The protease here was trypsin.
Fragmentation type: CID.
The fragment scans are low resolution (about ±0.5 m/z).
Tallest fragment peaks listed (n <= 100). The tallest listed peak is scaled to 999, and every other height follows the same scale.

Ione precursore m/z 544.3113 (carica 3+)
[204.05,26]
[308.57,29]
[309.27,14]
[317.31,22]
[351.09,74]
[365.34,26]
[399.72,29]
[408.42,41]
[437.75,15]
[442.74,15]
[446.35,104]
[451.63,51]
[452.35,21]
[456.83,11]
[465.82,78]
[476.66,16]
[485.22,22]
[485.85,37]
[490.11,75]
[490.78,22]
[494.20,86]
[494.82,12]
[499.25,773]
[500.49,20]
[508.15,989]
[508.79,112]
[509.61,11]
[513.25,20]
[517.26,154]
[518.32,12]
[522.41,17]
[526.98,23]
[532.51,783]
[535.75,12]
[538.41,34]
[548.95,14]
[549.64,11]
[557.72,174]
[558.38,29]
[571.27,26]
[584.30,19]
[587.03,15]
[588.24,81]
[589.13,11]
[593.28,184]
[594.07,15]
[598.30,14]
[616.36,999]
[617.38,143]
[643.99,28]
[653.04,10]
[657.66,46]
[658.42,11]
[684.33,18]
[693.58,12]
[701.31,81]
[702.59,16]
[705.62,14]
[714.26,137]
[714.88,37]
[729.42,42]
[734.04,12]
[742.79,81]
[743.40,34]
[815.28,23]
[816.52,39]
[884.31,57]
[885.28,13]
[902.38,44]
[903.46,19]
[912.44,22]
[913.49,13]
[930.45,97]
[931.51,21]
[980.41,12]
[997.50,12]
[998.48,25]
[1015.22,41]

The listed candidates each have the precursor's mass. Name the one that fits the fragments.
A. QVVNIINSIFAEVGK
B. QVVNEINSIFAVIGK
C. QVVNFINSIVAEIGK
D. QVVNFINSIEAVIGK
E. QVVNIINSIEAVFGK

Option C.

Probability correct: 0.99
Fragment assignments:
| m/z | ion |
|---|---|
| 616.36 | y6 |
| 508.15 | b9 2+ |
| 499.25 | b9-H2O 2+ or y5-H2O |
| 593.28 | b11 2+ |
| 557.72 | b10 2+ |
| 517.26 | y5 |
| 617.38 | y6 iso1 |
| 714.26 | b13 2+ |
| 446.35 | y4 |
| 930.45 | y9 |
| 588.24 | b5 |
| 701.31 | b6 |
| 742.79 | b14 2+ or y14-H2O 2+ |
| 465.82 | y9 2+ |
| 451.63 | b8 2+ |
| 902.38 | b8 |
| 729.42 | y7 |
| 816.52 | y8 |
| 308.57 | y6 2+ |
| 204.05 | y2 |
| 365.34 | y7 2+ |
| 571.27 | b5-NH3 |
| 998.48 | b9-NH3 |
| 815.28 | b7 |
| 912.44 | y9-H2O |
| 931.51 | y9 iso1 |
| 903.46 | b8 iso1 |
| 913.49 | y9-H2O iso1 |
| 518.32 | y5 iso1 |
| 589.13 | b5 iso1 |